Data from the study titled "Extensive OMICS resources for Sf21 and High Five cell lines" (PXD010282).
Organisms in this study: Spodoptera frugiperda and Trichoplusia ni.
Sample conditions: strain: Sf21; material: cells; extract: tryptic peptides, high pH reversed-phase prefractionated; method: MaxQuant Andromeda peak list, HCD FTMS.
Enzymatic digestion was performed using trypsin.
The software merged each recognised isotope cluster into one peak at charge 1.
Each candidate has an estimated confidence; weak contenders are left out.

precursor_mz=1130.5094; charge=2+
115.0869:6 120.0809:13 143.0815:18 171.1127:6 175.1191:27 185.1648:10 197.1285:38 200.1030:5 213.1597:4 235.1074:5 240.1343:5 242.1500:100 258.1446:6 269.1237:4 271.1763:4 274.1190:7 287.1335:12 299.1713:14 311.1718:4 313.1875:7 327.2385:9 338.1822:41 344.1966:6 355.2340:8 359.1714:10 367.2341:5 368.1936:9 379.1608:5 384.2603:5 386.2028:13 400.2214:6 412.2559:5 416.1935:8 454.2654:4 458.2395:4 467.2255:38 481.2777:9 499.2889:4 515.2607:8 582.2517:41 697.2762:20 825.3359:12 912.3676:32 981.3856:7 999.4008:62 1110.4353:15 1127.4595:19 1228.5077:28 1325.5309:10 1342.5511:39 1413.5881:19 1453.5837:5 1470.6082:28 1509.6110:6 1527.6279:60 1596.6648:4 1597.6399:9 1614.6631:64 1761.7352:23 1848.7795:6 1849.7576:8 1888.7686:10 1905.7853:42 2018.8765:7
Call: AAVIGSFSGGANTQSSQDDEYR
Reliability: 0.99
Modifications: none; Theoretical neutral mass: 2259.0040 Da; Share of listed intensity explained: 85%; Backbone bonds with an ion: 20 of 21
What each peak is: 115.0869: a2, 120.0809: immonium F, 143.0815: b2, 171.1127: int AV, 175.1191: y1, 185.1648: int VI-CO, 213.1597: int VI, 235.1074: int SF, 240.1343: int IGS-H2O, 242.1500: b3, 258.1446: int IGS, 269.1237: int ANT-H2O, 287.1335: int ANT, 327.2385: a4, 338.1822: y2, 355.2340: b4, 379.1608: int GSFS, 384.2603: a5, 412.2559: b5, 467.2255: y3, 481.2777: b6-H2O, 499.2889: b6, 582.2517: y4, 697.2762: y5, 825.3359: y6, 912.3676: y7, 981.3856: y8-H2O, 999.4008: y8, 1110.4353: y9-NH3, 1127.4595: y9, 1228.5077: y10, 1325.5309: y11-NH3, 1342.5511: y11, 1413.5881: y12, 1453.5837: y13-NH3, 1470.6082: y13, 1509.6110: y14-H2O, 1527.6279: y14, 1596.6648: y15-H2O, 1597.6399: y15-NH3, 1614.6631: y15, 1761.7352: y16, 1848.7795: y17, 1888.7686: y18-NH3, 1905.7853: y18, 2018.8765: y19